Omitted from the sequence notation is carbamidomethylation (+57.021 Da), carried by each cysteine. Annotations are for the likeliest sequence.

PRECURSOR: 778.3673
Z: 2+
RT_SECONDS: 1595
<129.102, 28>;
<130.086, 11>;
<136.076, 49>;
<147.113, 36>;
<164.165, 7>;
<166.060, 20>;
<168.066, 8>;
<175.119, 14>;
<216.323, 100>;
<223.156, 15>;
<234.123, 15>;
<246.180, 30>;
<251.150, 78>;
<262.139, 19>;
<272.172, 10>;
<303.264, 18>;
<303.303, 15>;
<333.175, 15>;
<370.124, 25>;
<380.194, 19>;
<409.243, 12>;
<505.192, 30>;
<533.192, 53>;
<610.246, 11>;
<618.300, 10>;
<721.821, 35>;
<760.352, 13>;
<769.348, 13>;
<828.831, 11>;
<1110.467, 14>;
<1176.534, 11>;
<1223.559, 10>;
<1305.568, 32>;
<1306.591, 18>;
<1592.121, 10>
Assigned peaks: y1-H2O+ = 129.102; y1-NH3+ = 130.086; y1+ = 147.113; a2+ = 223.156; b2+ = 251.150; y2+ = 262.139; y3+ = 333.175; b3+ = 380.194; b5+ = 610.246; y12++ = 721.821; b9+ = 1110.467; y10+ = 1176.534; b10+ = 1223.559; y11+ = 1305.568
Call: LHEDDKEQDIADK
Assignment confidence: 99%
Not ruled out: none found
Precursor error: +2.5 ppm | Measured neutral mass: 1554.720 Da | Order not fixed by the main ion series: K6-D9

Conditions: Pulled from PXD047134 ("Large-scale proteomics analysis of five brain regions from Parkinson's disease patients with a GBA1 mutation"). Organism: Homo sapiens. Protein digestion was performed with trypsin. Note that the data were acquired on Q Exactive HF with HCD fragmentation.